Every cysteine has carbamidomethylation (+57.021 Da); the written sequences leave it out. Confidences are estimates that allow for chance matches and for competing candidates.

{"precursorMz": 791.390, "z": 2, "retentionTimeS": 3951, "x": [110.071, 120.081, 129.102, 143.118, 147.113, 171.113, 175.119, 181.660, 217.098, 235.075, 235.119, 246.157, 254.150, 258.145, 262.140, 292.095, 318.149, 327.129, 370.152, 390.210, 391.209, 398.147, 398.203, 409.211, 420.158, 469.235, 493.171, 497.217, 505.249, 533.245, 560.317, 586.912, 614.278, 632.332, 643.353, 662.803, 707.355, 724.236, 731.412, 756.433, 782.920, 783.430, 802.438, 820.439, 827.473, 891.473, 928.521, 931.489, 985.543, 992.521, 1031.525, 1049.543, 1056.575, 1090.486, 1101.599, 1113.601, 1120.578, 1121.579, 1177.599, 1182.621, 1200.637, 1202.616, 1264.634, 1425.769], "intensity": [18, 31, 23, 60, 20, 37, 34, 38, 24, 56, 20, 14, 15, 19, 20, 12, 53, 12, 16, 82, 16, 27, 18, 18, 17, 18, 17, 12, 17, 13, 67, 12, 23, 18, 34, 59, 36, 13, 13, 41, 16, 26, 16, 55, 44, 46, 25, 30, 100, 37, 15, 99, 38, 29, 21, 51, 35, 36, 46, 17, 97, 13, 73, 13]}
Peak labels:
175.119	y1 +R
246.157	y2 +A
390.210	y4 +GS
560.317	y6 +GI
707.355	y7 +M[+15.9949]
820.439	y8 +L
891.473	y9 +A
992.521	y10 +T
1049.543	y11 +G
1120.578	y12 +A
1177.599	y13 +G
1264.634	y14 +S
171.113	b2 +GI
318.149	b3 +M[+15.9949]
533.245	b6 +SGA
643.353	y7-CH4SO
756.433	y8-CH4SO
827.473	y9-CH4SO
928.521	y10-CH4SO
985.543	y11-CH4SO
1031.525	y11-H2O
1056.575	y12-CH4SO
1113.601	y13-CH4SO
1200.637	y14-CH4SO
254.150	b3-CH4SO
398.203	b5-CH4SO
143.118	a2
258.145	internal-IGS
292.095	internal-M[+15.9949]SG
1121.579	y12 M+1
Candidate: GIM[+15.9949]SGAGTALM[+15.9949]GIGSAR
Estimated probability: 0.99
Alternatives: nothing close
Modifications: oxidation on M3 and oxidation on M11
Molecular formula: C63H112N20O23S2
Calculated mass: 1580.7651 Da
Share of listed intensity explained: 64%
Bonds covered: 13 of 16
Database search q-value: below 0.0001
Protein match: Cell division protein FtsZ (ftsZ, P9WN95)
Location: 213-229
Taxon: Mycobacterium tuberculosis
Observed mass: 1580.765 Da
Order taken from the database: G1-I2, G12-I13, G14-S15

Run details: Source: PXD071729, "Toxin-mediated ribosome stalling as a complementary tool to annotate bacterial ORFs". The biological source of the sample is Mycobacterium tuberculosis H37Rv. Cultures induced with anhydrotetracycline 36 h, labelled with azidohomoalanine 12 h; newly synthesized proteins captured on alkyne click-chemistry resin, on-column trypsin digestion; label-free LC-MS/MS on Orbitrap Eclipse. The enzyme used for digestion was trypsin. MS instrument: Orbitrap Eclipse.